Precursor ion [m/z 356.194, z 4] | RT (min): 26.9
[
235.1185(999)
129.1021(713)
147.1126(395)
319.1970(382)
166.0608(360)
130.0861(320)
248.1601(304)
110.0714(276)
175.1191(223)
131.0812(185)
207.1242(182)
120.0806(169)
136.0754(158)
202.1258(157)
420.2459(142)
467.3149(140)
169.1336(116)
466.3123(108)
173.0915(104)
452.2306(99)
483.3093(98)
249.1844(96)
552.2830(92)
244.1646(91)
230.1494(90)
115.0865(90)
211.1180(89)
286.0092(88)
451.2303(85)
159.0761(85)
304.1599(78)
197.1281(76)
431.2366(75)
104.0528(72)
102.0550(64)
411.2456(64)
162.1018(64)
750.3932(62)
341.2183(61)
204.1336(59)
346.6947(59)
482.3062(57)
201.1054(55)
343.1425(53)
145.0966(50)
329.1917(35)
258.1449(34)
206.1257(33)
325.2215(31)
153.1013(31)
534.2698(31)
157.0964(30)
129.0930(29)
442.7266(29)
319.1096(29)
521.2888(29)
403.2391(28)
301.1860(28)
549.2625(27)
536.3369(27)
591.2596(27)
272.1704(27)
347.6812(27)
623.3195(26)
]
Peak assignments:
147.11: y1 +K
248.16: y2 +T
319.20: y3 +A
420.25: y4 +T
521.29: y5 +T
235.12: b2 +PH
431.24: b4 +PV
451.23: b8++
552.28: b10++ +TT
129.10: y1-H2O
130.09: y1-NH3
230.15: y2-H2O
301.19: y3-H2O
442.73: b8-NH3++
207.12: a2
145.10: internal TA-CO
169.13: internal PV-CO
173.09: internal TA
197.13: internal PV
325.22: internal PVK
343.14: internal PMN
104.05: M immonium
110.07: H immonium
First choice: PHPVKPMNTTATK
Estimated confidence: 0.99
Modifications: none | Theoretical neutral mass: 1420.7497 Da | Explained intensity: 58% | Protein match: Rab11 family-interacting protein 1 (Rab11fip1, Q9D620) | Measured neutral mass: 1420.747 Da

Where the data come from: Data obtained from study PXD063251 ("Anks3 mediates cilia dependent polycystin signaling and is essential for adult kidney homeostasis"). The biological source of the sample is Mus musculus. Sample details: strain: Pkd1 flox/flox; Pax8rtTA; TetOCre; material: primary kidney cell culture; extract: anti-Anks3 immunoprecipitate, 75 kDa gel band. For digestion, trypsin was used. Instrument = Q Exactive Plus.